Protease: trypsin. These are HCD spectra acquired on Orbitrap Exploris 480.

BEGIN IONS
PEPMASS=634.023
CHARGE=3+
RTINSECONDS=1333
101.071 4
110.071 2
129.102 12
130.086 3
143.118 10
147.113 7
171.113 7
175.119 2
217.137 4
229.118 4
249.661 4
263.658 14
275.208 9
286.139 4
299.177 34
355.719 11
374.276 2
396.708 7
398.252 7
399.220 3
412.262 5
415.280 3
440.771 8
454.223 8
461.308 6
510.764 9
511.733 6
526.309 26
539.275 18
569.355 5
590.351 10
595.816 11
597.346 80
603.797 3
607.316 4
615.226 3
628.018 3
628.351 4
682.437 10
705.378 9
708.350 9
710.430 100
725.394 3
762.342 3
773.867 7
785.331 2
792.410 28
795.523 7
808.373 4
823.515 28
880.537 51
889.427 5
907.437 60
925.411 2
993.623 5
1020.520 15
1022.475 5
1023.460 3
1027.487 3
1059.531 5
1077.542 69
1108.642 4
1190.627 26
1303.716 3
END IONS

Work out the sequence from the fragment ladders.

The precursor at m/z 634.023, charge 3+, has a neutral mass of 1899.047 Da.

y series, C-terminal residue first, counted from water plus a proton (19.018):
y1 147.113: +128.095 = K
y2 275.208: +128.095 = K
y3 374.276: +99.068 = V
y4 461.308: +87.032 = S
y5 590.351: +129.043 = E
y6 705.378: +115.027 = D
y7 792.410: +87.032 = S
y8 907.437: +115.027 = D
y9 1020.520: +113.083 = L/I
y10 1077.542: +57.022 = G
y11 1190.627: +113.085 = L/I
y12 1303.716: +113.089 = L/I
Subtract the last y ion from the whole peptide (MH+): 596.34 = residues not identified by this step

b series | from N-terminus | start H+ (1.007):
b? 398.252: +397.245 = residues not identified by this step
b? 526.309: +128.057 = Q
b? 597.346: +71.037 = A
b? 710.430: +113.084 = L/I
b? 823.515: +113.085 = L/I
b? 880.537: +57.022 = G
b? 993.623: +113.086 = L/I
b? 1108.642: +115.019 = D

The steps fix [397.245]QALLGLDSDESVKK, where a mass stands for residues that they leave open. Read L as L or I.

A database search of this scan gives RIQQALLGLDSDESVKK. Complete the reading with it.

RIQ weighs 397.244, for the gap of 397.245.
The peptide's calculated mass is 1899.043 Da.

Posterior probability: 99%
Fragment annotation: 101.071: imm. Q, 129.102: y1-18, 130.086: y1-17, 143.118: internal LG-28, 147.113: y1, 171.113: internal LG, 229.118: internal LD, 263.658: b4^2+, 275.208: y2, 286.139: internal GLD, 299.177: b5^2+, 355.719: b6^2+, 374.276: y3, 396.708: y7^2+, 398.252: b3, 399.220: internal LGLD, 412.262: b7^2+, 440.771: b8^2+, 454.223: y8^2+, 461.308: y4, 510.764: y9^2+, 526.309: b4, 539.275: y10^2+, 569.355: a5, 590.351: y5, 595.816: y11^2+, 597.346: b5, 628.018: precursor-18^3+, 628.351: precursor-17^3+, 682.437: a6, 705.378: y6, 710.430: b6, 792.410: y7, 795.523: a7, 823.515: b7, 880.537: b8, 889.427: y8-18, 907.437: y8, 993.623: b9, 1020.520: y9, 1059.531: y10-18, 1077.542: y10, 1108.642: b10, 1190.627: y11, 1303.716: y12